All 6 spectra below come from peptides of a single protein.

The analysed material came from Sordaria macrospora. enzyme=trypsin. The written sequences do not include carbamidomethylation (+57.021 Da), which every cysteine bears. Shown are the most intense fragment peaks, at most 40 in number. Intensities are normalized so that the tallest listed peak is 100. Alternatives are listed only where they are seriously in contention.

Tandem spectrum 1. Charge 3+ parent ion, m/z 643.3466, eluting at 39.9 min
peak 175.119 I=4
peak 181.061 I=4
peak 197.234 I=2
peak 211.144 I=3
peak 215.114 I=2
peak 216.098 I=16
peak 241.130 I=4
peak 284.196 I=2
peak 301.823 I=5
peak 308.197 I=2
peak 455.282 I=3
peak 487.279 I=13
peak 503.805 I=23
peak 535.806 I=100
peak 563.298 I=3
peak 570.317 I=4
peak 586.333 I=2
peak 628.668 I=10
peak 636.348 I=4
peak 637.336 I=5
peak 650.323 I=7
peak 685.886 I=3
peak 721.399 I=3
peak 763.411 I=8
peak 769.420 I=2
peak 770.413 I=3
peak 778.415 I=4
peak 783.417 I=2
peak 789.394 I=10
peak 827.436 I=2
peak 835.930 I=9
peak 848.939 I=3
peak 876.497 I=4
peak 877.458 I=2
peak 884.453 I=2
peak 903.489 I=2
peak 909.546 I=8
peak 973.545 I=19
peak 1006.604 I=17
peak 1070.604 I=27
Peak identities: 175.119 y(1) +R | 563.298 y(5) | 789.394 y(7) +PE | 636.348 y(12)++ | 685.886 y(13)++ +V | 721.399 y(14)++ +A | 778.415 y(15)++ +N | 835.930 y(16)++ +D | 770.413 b(7) | 827.436 b(8) +G | 884.453 b(9) +G | 570.317 b(11)++ +VR | 783.417 b(15)++ | 848.939 b(16)++ +M | 877.458 b(17)++ +G | 215.114 y(2)-NH3 | 769.420 y(15)-H2O++ | 241.130 b(2)-NH3 | 637.336 prec-H2O+++ | 284.196 int(AVL)
Proposed peptide: TRDNAVLGGVRPESLMGR
Posterior probability: 0.90
Could also be: nothing close
Looks chimeric with: SQPPLLTQM[+15.9949]VR, 2+, precursor 643.35. Ions: 216.098 b(2) | 763.411 y(6) | 876.497 y(7) | 973.545 y(8) | 1070.604 y(9)

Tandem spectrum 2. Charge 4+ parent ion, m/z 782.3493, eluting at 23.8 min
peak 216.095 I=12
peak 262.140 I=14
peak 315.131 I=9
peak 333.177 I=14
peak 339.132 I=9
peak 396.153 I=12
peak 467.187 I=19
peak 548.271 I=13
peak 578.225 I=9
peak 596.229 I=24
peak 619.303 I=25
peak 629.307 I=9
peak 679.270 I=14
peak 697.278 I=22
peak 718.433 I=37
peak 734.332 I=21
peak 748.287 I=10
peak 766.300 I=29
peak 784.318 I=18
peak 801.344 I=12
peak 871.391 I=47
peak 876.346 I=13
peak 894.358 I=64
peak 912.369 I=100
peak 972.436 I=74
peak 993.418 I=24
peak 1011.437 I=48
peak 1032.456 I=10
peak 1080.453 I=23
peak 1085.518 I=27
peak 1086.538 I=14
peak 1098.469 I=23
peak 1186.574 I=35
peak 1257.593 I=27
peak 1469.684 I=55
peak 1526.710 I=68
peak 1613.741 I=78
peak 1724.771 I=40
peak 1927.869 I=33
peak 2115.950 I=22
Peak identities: 262.140 y(2) +DK | 333.177 y(3) +A | 548.271 y(5) +SQ | 619.303 y(6) +A | 734.332 y(7) +D | 871.391 y(8) +H | 972.436 y(9) +T | 1085.518 y(10) +I | 1186.574 y(11) +T | 1257.593 y(12) +A | 629.307 y(12)++ | 1469.684 y(14) +PD | 1526.710 y(15) +G | 1613.741 y(16) +S | 1927.869 y(19) +GEQ | 2115.950 y(21) +ST | 396.153 b(3) +EEH | 467.187 b(4) +A | 596.229 b(5) +E | 697.278 b(6) +T | 784.318 b(7) +S | 912.369 b(8) +Q | 1011.437 b(9) +V | 1098.469 b(10) +S | 1724.771 y(17)-NH3 | 578.225 b(5)-H2O | 679.270 b(6)-H2O | 766.300 b(7)-H2O | 894.358 b(8)-H2O | 993.418 b(9)-H2O | 1080.453 b(10)-H2O | 315.131 int(GEQ)
Proposed peptide: EEHAETSQVSTGEQSGPDATITHDASQADK
Posterior probability: 0.99
Could also be: nothing close

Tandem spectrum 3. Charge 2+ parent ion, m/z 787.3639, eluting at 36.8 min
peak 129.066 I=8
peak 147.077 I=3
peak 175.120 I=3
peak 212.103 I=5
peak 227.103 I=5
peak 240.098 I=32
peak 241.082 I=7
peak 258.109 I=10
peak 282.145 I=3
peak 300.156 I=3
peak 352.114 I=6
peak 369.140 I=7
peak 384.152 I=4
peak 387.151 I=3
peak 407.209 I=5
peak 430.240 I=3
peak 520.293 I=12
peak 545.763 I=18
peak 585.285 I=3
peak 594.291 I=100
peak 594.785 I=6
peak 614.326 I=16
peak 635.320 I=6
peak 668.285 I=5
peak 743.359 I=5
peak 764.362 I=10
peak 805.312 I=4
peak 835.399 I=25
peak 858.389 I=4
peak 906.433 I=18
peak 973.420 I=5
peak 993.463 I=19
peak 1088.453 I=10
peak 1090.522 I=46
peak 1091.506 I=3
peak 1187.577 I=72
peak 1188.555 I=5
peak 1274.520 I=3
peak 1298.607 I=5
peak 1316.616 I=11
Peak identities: 175.120 y(1) +R | 407.209 y(3) +TM | 520.293 y(4) +I | 635.320 y(5) +D | 764.362 y(6) +E | 835.399 y(7) +A | 906.433 y(8) +A | 993.463 y(9) +S | 1090.522 y(10) +P | 545.763 y(10)++ | 1187.577 y(11) +P | 594.291 y(11)++ | 1316.616 y(12) +E | 258.109 b(2) +EQ | 387.151 b(3) +E | 668.285 b(6) +PPS | 585.285 y(11)-H2O++ | 1298.607 y(12)-H2O | 240.098 b(2)-H2O | 241.082 b(2)-NH3 | 369.140 b(3)-H2O | 227.103 int(EP) | 282.145 int(PPS)
Proposed peptide: EQEPPSAAEDITMR
Posterior probability: 0.99
Could also be: nothing close
Looks chimeric with: LADWDDDEPSPSAR, 2+, precursor 787.34. Ions: 300.156 b(3) | 430.240 y(4) | 614.326 y(6) | 973.420 y(9) | 1088.453 y(10)

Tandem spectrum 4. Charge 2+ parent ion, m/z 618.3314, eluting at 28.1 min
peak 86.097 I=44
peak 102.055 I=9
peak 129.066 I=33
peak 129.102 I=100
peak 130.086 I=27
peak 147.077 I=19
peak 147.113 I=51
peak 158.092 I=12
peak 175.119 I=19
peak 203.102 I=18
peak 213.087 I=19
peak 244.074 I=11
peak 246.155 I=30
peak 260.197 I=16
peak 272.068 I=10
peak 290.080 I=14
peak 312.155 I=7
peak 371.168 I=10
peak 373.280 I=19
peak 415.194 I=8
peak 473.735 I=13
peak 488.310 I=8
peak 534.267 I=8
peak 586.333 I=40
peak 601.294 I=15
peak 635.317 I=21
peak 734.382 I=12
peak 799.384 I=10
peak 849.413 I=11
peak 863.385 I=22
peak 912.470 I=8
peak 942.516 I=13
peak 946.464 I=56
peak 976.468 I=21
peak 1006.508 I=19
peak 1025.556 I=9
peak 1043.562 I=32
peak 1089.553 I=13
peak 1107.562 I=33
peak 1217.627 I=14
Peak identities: 147.113 y(1) +K | 260.197 y(2) +L | 373.280 y(3) +L | 488.310 y(4) +D | 1006.508 y(8) | 1107.562 y(9) +T | 863.385 b(7) | 976.468 b(8) +L | 1089.553 b(9) +L | 129.102 y(1)-H2O | 130.086 y(1)-NH3 | 942.516 y(8)-CH4SO | 1043.562 y(9)-CH4SO | 799.384 b(7)-CH4SO | 912.470 b(8)-CH4SO | 1025.556 b(9)-CH4SO | 586.333 prec-CH4SO++ | 86.097 L/I immonium | 102.055 E immonium
Proposed peptide: KTEEM[+15.9949]IDLLK
Posterior probability: 0.99
Could also be: nothing close

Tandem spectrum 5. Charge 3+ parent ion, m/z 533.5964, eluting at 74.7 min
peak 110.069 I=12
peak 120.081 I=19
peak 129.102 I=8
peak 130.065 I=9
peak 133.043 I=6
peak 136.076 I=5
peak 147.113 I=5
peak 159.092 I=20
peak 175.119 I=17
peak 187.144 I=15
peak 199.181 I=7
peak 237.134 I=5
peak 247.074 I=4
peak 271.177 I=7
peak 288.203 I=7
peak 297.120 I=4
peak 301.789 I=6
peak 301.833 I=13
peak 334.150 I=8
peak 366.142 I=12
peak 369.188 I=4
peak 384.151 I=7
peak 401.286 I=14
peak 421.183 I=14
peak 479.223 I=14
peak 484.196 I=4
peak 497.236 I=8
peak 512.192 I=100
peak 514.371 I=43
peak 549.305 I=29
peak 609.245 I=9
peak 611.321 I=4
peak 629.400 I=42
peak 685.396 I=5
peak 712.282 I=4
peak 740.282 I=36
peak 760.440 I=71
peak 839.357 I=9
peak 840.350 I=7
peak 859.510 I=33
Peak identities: 175.119 y(1) +R | 288.203 y(2) +L | 401.286 y(3) +L | 514.371 y(4) +L | 629.400 y(5) +D | 760.440 y(6) +M | 859.510 y(7) +V | 237.134 b(2) +HV | 512.192 b(4) +DC | 609.245 b(5) +P | 740.282 b(6) +M | 839.357 b(7) +V | 271.177 y(2)-NH3 | 334.150 b(3)-H2O | 484.196 a(4) | 247.074 int(MD) | 133.043 C(cam) immonium
Proposed peptide: HVDCPMVMDLLLR
Posterior probability: 0.90
Could also be: nothing close

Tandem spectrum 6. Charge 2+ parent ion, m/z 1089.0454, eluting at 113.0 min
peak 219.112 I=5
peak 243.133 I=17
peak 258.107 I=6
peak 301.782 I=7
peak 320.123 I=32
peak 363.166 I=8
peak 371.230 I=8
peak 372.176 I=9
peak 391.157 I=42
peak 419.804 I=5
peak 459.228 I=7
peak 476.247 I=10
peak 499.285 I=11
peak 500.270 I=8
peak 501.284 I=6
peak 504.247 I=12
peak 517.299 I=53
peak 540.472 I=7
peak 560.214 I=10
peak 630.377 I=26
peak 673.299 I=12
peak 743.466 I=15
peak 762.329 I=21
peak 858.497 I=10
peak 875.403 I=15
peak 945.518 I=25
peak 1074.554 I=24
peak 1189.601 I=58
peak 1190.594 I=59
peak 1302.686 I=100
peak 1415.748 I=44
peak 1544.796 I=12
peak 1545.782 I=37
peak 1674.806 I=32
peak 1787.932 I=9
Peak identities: 517.299 y(4) | 630.377 y(5) +I | 743.466 y(6) +L | 858.497 y(7) +D | 945.518 y(8) +S | 1074.554 y(9) +E | 1189.601 y(10) +D | 1302.686 y(11) +L | 1415.748 y(12) +L | 1544.796 y(13) +E | 320.123 b(3) +GDF | 391.157 b(4) +A | 504.247 b(5) +L | 762.329 b(7) +EE | 875.403 b(8) +L | 371.230 y(3)-H2O | 499.285 y(4)-H2O | 500.270 y(4)-NH3 | 363.166 a(4) | 476.247 a(5) | 219.112 int(FA) | 243.133 int(LE) | 258.107 int(QE) | 372.176 int(LEE) | 1190.594 y(10) M+1
Proposed peptide: GDFALEELLDESDLIQELK
Posterior probability: 0.99
Could also be: nothing close

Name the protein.
Uncharacterized protein (SMACR_06020, A0A8S8ZFK3).

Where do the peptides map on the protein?
GDFALEELLDESDLIQELK (21-39), KTEEMIDLLK (175-184), HVDCPMVMDLLLR (196-208), EQEPPSAAEDITMR (430-443), EEHAETSQVSTGEQSGPDATITHDASQADK (637-666), TRDNAVLGGVRPESLMGR (809-826).

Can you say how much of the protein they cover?
The coverage comes to 104 of 1108 residues, or 9%.